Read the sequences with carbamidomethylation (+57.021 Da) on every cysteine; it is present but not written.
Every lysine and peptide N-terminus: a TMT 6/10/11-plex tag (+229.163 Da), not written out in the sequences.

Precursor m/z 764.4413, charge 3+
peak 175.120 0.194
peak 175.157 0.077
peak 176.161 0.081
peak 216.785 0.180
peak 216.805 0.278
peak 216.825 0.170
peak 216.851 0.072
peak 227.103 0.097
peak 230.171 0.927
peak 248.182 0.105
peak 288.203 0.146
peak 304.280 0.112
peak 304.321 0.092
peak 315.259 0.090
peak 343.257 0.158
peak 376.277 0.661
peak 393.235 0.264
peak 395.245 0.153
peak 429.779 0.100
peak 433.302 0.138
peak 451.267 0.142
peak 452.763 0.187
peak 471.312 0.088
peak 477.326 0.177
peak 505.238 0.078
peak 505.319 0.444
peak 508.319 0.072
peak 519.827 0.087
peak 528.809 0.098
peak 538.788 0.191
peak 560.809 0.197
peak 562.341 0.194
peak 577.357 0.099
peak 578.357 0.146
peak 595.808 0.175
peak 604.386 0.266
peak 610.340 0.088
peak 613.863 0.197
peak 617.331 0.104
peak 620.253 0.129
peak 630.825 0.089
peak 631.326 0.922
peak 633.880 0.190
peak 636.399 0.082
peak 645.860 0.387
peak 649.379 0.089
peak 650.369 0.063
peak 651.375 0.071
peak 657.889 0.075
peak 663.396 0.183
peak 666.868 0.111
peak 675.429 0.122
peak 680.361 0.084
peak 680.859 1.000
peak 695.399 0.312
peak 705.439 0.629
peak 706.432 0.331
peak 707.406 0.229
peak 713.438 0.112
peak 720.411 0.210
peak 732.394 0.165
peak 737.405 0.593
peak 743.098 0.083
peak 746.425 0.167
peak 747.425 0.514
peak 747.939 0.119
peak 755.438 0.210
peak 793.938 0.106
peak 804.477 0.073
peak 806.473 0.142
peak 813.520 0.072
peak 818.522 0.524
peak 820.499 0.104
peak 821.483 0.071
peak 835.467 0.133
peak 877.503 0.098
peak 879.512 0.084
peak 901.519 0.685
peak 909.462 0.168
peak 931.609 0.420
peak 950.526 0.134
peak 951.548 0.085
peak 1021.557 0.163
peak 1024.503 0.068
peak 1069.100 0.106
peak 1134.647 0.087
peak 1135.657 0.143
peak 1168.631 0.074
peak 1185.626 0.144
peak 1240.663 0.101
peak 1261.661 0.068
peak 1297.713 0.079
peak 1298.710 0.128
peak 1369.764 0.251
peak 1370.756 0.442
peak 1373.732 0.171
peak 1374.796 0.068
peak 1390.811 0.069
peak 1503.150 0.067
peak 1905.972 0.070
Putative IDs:
  KSDDGDNAVIITVEK	99%
Error: +1.4 ppm; Matched intensity: 40%; Bond coverage: 11 of 14; Protein: Syntaxin-2 (Stx2, P50279); Measured neutral mass: 2290.302 Da; Order not fixed by the main ion series: K1-D3, G5-D6
Matched peaks: 376.277 (y1 +K) | 505.319 (y2 +E) | 604.386 (y3 +V) | 705.439 (y4 +T) | 818.522 (y5 +I) | 931.609 (y6 +I) | 395.245 (b3^2 +KSD) | 452.763 (b4^2 +D) | 538.788 (b6^2 +GD) | 595.808 (b7^2 +N) | 1261.661 (b8 +A) | 631.326 (b8^2) | 680.859 (b9^2 +V) | 737.405 (b10^2 +I) | 793.938 (b11^2 +I) | 1370.756 (y11-NH3) | 835.467 (b12-H2O^2) | 230.171 (intact tag)
Probable second peptide in the scan: YLAEVASGEK (2+, m/z 762.94): 562.341 (y3) | 577.357 (b3) | 649.379 (y4) | 720.411 (y5)

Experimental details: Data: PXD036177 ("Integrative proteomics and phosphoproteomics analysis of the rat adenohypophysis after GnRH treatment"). Sampled organism(s): Rattus norvegicus. Sample conditions: material: adenohypophysis; multiplexed conditions: negative control and GnRH (gonadorelin) treated. Digestion of the proteins employed trypsin. Acquired on Q Exactive HF with HCD.